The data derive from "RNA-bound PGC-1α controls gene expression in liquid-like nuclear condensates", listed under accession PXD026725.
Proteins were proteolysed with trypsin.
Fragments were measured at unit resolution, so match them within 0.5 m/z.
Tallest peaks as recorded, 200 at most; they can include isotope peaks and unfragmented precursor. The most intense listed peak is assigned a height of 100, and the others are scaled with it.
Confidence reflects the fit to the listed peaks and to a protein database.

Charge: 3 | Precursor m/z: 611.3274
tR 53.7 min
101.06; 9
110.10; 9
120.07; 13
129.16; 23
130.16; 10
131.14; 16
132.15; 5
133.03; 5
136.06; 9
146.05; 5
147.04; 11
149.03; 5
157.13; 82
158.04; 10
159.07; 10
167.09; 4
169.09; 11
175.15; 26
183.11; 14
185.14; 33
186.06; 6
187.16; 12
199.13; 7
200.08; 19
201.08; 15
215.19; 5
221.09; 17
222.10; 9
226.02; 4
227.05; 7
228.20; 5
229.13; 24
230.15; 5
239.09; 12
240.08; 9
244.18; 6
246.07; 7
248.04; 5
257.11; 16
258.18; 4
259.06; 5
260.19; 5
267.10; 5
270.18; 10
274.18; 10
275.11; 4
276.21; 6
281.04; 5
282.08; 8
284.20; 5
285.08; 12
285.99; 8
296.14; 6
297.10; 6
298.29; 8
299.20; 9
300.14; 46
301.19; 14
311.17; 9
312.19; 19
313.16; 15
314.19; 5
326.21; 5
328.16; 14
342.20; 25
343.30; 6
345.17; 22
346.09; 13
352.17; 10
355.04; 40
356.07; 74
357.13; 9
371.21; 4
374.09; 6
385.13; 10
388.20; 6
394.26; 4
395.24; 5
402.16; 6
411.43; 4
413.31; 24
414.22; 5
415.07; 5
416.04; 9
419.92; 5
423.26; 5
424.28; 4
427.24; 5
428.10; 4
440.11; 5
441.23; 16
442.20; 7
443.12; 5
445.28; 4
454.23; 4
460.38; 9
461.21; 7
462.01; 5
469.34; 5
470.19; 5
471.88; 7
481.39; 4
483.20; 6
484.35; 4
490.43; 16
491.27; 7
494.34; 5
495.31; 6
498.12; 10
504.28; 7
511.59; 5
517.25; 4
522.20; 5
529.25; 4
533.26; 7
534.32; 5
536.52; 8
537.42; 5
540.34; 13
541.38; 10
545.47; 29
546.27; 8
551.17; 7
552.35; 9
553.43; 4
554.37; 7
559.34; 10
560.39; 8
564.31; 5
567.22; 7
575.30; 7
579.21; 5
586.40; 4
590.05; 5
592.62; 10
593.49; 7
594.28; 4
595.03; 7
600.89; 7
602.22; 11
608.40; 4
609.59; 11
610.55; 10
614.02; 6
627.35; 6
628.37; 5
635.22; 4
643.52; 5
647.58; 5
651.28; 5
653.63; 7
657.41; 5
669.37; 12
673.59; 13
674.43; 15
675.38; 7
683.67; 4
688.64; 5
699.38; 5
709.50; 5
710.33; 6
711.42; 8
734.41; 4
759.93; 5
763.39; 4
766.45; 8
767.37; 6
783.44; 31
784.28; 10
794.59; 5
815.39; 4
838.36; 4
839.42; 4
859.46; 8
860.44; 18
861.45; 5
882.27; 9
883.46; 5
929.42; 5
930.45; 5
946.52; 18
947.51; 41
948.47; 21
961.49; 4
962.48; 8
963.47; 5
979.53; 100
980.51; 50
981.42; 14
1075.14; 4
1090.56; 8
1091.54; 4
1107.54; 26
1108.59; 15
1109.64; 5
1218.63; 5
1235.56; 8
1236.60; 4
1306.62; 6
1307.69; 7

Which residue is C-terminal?
Residue: arginine (R).

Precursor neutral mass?
1830.960 Da, where the mass equals 3 times (m/z − 1.00728).

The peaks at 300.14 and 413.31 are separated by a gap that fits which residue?
The residue mass of leucine or isoleucine (L/I) is 113.08, which matches the gap of 113.17.

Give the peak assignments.
m/z 175.15: y_1 +R
m/z 312.19: y_2 +H
m/z 441.23: y_3 +E
m/z 221.09: y_3^2
m/z 540.34: y_4 +V
m/z 669.37: y_5 +E
m/z 783.44: y_6 +N
m/z 979.53: y_8 +PV
m/z 490.43: y_8^2
m/z 1107.54: y_9 +Q
m/z 1235.56: y_10 +Q
m/z 1306.62: y_11 +A
m/z 185.14: b_2 +AI
m/z 300.14: b_3 +D
m/z 413.31: b_4 +L
m/z 423.26: y_3-H2O
m/z 1090.56: y_9-NH3
m/z 167.09: b_2-H2O
m/z 395.24: b_4-H2O
m/z 157.13: a_2 or y_1-H2O
m/z 110.10: H immonium
m/z 414.22: b_4 13C
m/z 784.28: y_6 13C
m/z 980.51: y_8 13C
m/z 1091.54: y_9-NH3 13C
m/z 1108.59: y_9 13C
m/z 1236.60: y_10 13C

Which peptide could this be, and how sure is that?
AIDLIAQQPVNEVEHR 99%

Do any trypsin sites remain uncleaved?
Zero.

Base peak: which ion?
m/z 979.53: y_8, the last 8 residues (PVNEVEHR), charge 1+.